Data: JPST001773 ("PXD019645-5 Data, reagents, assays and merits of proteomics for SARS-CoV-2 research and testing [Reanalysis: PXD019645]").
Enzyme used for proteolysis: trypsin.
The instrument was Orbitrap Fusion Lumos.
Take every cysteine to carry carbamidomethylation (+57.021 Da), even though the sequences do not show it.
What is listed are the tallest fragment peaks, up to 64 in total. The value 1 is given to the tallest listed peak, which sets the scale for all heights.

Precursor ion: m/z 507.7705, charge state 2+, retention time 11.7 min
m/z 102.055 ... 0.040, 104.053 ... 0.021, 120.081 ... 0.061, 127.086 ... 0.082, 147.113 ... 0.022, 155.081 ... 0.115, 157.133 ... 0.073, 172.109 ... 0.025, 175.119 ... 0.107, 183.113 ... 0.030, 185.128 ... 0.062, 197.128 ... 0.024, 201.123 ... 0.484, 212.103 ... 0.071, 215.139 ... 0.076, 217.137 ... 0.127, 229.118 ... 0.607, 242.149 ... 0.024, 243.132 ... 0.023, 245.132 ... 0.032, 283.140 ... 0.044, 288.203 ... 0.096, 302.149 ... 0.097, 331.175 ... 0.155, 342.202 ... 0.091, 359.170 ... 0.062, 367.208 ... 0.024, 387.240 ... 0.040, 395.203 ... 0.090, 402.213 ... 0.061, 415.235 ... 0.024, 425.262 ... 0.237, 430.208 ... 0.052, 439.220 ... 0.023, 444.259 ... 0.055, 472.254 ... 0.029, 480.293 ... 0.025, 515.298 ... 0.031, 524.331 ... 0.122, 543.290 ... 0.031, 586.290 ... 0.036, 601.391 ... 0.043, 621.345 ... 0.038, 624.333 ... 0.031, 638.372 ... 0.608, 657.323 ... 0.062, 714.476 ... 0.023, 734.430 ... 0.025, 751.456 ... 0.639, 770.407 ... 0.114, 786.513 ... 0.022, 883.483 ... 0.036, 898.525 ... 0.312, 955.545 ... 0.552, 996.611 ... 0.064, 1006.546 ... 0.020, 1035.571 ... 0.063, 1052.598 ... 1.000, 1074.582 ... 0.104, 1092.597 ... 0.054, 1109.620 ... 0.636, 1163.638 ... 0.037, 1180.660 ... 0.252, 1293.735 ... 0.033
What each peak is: {"y1 +K": 147.113, "y3 +YE": 439.220, "y4 +F": 586.290, "y5 +A": 657.323, "y6 +L": 770.407, "y7 +L": 883.483, "b2 +ML": 245.132, "a2": 217.137, "imm. E": 102.055, "imm. M": 104.053, "imm. F": 120.081}
Candidate: MLLAFYEK (0.90)
Formula: C49H75N9O12S
Monoisotopic mass: 1013.5256 Da
Cleavages seen: 6 of 7
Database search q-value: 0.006
Precursor neutral mass: 1013.526 Da
Stretches of unproven order: Y6-E7